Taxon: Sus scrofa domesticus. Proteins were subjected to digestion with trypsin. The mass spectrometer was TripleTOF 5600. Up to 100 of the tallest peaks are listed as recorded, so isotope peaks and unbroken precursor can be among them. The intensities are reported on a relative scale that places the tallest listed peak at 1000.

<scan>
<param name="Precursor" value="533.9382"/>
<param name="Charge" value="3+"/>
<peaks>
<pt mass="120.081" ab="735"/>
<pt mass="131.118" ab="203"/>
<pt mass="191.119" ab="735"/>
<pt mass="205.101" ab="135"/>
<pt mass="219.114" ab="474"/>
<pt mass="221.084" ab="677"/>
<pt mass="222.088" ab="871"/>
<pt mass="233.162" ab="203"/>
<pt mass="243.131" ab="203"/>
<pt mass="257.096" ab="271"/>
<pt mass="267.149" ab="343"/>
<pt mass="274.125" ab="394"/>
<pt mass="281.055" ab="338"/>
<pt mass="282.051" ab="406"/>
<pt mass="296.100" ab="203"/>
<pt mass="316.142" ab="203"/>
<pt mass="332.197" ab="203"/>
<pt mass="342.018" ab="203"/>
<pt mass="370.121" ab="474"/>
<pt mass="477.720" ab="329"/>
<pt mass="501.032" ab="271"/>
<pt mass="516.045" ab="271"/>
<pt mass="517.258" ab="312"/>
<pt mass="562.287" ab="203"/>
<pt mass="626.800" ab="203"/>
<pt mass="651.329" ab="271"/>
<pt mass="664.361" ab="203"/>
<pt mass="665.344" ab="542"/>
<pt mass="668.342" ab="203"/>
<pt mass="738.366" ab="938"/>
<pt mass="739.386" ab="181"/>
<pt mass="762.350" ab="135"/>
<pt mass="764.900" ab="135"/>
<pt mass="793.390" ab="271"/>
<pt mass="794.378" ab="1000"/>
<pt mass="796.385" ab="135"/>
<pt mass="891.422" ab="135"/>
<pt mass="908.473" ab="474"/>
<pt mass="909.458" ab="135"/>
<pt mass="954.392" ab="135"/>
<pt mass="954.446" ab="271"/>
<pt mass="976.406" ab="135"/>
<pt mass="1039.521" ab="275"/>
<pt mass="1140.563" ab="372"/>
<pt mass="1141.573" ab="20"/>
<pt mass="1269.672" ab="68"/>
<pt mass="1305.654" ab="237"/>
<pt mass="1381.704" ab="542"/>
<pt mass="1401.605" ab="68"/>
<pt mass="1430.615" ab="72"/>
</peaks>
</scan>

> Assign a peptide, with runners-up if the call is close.
AFIQTMGISSSSDKK (confidence 0.99)

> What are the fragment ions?
651.33: y6; 738.37: y7 +S; 908.47: y9 +GI; 1039.52: y10 +M; 1140.56: y11 +T; 1381.70: y13 +IQ; 219.11: b2 +AF; 332.20: b3 +I; 191.12: a2; 120.08: F immonium; 1141.57: y11 iso1